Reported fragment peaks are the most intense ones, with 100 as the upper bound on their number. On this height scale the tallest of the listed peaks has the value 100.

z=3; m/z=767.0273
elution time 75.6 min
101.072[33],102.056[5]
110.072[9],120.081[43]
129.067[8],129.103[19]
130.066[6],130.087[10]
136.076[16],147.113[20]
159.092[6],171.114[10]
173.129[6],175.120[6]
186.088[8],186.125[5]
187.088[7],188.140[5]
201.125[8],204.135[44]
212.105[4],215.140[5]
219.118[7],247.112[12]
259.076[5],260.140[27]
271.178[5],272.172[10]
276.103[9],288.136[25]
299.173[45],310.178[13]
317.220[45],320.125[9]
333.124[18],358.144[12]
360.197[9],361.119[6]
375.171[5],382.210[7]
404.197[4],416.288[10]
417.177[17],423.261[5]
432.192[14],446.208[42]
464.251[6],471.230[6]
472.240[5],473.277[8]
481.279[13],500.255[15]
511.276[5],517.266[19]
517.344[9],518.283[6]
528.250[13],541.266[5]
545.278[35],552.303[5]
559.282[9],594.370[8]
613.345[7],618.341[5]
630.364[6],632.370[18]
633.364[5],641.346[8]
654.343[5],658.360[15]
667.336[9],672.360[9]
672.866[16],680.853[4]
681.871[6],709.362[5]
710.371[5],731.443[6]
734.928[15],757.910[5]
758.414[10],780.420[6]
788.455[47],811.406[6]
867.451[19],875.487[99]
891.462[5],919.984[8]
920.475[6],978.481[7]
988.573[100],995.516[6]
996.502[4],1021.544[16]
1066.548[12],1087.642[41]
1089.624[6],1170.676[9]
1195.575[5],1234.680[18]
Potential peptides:
1. TWELANNM[Oxidation]QEAQSIDEIYK - fairly high, 90%
Modified residues: oxidation on M8
Share of listed intensity explained: 19%
Bonds covered: 12 of 18
Protein match: COP9 signalosome complex subunit 5 (COPS5, Q92905)
Protein positions: 12-30
Organism: Homo sapiens
Neutral mass: 2298.060 Da
Explained peaks: 101.072 Q immonium, 102.056 E immonium, 129.103 y1-18, 130.087 y1-17, 136.076 Y immonium, 147.113 y1, 159.092 W immonium, 260.140 a2, 288.136 b2, 310.178 y2, 417.177 b3, 423.261 y3, 552.303 y4, 667.336 y5, 780.420 y6, 867.451 y7, 978.481 y8-17, 995.516 y8, 1066.548 y9, 1195.575 y10
Probably mixed in: LGQM[Oxidation]VLSGVDTVLGK (2+, m/z 766.93): 171.114 b2, 204.135 y2, 299.173 b3, 317.220 y3, 416.288 y4, 446.208 b4, 545.278 b5, 658.360 b6, 788.455 y8, 875.487 y9, 988.573 y10, 1087.642 y11, 1234.680 y12

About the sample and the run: Species: Homo sapiens. Sample conditions: strain: U-2 OS; material: cells. Proteins were digested with trypsin. The fragmentation method was HCD, and the measurements were made on Q Exactive HF.